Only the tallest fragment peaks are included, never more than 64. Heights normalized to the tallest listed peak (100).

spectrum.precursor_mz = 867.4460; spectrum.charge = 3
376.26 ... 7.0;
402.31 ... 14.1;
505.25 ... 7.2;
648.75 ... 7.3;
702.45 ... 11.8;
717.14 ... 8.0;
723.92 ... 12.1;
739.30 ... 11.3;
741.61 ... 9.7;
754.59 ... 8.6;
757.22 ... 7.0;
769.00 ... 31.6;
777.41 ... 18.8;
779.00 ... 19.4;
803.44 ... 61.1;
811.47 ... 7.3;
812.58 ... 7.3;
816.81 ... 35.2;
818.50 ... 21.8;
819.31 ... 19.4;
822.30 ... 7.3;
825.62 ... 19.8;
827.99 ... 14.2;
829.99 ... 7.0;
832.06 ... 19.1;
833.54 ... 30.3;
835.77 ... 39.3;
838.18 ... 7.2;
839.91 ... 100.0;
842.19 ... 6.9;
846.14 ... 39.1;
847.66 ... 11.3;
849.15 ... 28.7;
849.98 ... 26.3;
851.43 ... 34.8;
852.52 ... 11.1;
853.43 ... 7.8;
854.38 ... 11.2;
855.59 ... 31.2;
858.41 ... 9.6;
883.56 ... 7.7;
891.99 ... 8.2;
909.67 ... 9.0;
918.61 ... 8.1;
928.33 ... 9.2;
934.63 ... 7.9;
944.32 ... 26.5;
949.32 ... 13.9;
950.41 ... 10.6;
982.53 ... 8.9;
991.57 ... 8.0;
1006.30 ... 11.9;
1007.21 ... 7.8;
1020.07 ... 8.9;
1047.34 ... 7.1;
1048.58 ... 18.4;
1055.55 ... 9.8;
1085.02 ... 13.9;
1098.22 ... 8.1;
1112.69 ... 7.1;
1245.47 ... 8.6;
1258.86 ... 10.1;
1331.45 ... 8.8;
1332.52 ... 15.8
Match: [TMT6plex]-NYSYLHC[Carbamidomethyl]EWATISQLEK[TMT6plex] [99%]
Modified residues: a TMT 6/10/11-plex tag on the N-terminus, carbamidomethylation on C7 and a TMT 6/10/11-plex tag on K17
Theoretical neutral mass: 2599.3147 Da
Precursor error: +0.6 ppm
Share of listed intensity explained: 13%
Species: Homo sapiens
Observed mass: 2599.316 Da
Matched peaks:
376.26 ... 7.0 "y1";
402.31 ... 14.1 "n/a";
505.25 ... 7.2 "y2";
648.75 ... 7.3 "b8++";
702.45 ... 11.8 "n/a";
717.14 ... 8.0 "n/a";
723.92 ... 12.1 "n/a";
739.30 ... 11.3 "b4-H2O";
741.61 ... 9.7 "n/a";
754.59 ... 8.6 "n/a";
757.22 ... 7.0 "b4";
769.00 ... 31.6 "n/a";
777.41 ... 18.8 "b10++";
779.00 ... 19.4 "n/a";
803.44 ... 61.1 "n/a";
811.47 ... 7.3 "n/a";
812.58 ... 7.3 "n/a";
816.81 ... 35.2 "n/a";
818.50 ... 21.8 "n/a";
819.31 ... 19.4 "n/a";
822.30 ... 7.3 "n/a";
825.62 ... 19.8 "n/a";
827.99 ... 14.2 "b11++";
829.99 ... 7.0 "n/a";
832.06 ... 19.1 "n/a";
833.54 ... 30.3 "y5";
835.77 ... 39.3 "n/a";
838.18 ... 7.2 "n/a";
839.91 ... 100.0 "n/a";
842.19 ... 6.9 "n/a";
846.14 ... 39.1 "n/a";
847.66 ... 11.3 "n/a";
849.15 ... 28.7 "n/a";
849.98 ... 26.3 "n/a";
851.43 ... 34.8 "n/a";
852.52 ... 11.1 "n/a";
853.43 ... 7.8 "n/a";
854.38 ... 11.2 "n/a";
855.59 ... 31.2 "n/a";
858.41 ... 9.6 "n/a";
883.56 ... 7.7 "n/a";
891.99 ... 8.2 "n/a";
909.67 ... 9.0 "n/a";
918.61 ... 8.1 "n/a";
928.33 ... 9.2 "b13++";
934.63 ... 7.9 "n/a";
944.32 ... 26.5 "n/a";
949.32 ... 13.9 "n/a";
950.41 ... 10.6 "n/a";
982.53 ... 8.9 "n/a";
991.57 ... 8.0 "n/a";
1006.30 ... 11.9 "n/a";
1007.21 ... 7.8 "n/a";
1020.07 ... 8.9 "n/a";
1047.34 ... 7.1 "n/a";
1048.58 ... 18.4 "b15++";
1055.55 ... 9.8 "n/a";
1085.02 ... 13.9 "n/a";
1098.22 ... 8.1 "n/a";
1112.69 ... 7.1 "n/a";
1245.47 ... 8.6 "n/a";
1258.86 ... 10.1 "n/a";
1331.45 ... 8.8 "n/a";
1332.52 ... 15.8 "n/a"

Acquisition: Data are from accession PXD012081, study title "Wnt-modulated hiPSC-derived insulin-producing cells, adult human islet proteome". The sample was prepared from Homo sapiens. Sample conditions: run type: fraction series; material: hiPSC-derived pancreatic endocrine cells and adult pancreatic islets (mixed in TMT pool); extract: basic pH reversed-phase peptide fraction. The peptides come from proteins digested with trypsin. MS/MS on Orbitrap Fusion, fragmentation by CID. The fragment scans are low resolution (about ±0.5 m/z).